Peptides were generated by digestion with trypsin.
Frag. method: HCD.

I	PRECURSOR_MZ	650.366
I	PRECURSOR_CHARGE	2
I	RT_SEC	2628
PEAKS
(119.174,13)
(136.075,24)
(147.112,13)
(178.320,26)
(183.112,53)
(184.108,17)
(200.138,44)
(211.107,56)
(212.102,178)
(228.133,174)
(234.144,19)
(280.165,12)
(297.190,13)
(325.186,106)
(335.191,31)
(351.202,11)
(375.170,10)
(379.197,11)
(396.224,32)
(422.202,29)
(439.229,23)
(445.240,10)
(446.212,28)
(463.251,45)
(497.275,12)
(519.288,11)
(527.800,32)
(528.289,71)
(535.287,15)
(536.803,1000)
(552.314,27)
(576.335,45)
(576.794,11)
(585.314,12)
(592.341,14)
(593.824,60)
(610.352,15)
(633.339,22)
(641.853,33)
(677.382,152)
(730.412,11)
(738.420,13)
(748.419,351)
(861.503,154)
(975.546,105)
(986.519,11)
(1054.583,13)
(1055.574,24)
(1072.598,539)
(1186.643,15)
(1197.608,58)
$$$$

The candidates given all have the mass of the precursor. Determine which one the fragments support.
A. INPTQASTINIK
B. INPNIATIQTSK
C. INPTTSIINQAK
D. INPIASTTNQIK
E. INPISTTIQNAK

Choice B (INPNIATIQTSK).

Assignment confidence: very strong
Fragment annotation:
147.11	y1+
184.11	int NP-CO
200.14	a2+
211.11	b2-NH3+
212.10	int NP
228.13	b2+
234.14	y2+
297.19	a3+
325.19	b3+
335.19	y3+
396.22	int PNIA
422.20	b4-NH3+
439.23	b4+
445.24	y4-H2O+
463.25	y4+
527.80	y10-H2O++
528.29	y10-NH3++
535.29	b5-NH3+
536.80	y10++
552.31	b5+
576.34	y5+
585.31	y11-NH3++
593.82	y11++
610.35	int PNIATI
641.85	precursor-NH3++
677.38	y6+
730.41	y7-H2O+
748.42	y7+
861.50	y8+
975.55	y9+
1054.58	y10-H2O+
1055.57	y10-NH3+
1072.60	y10+
1186.64	y11+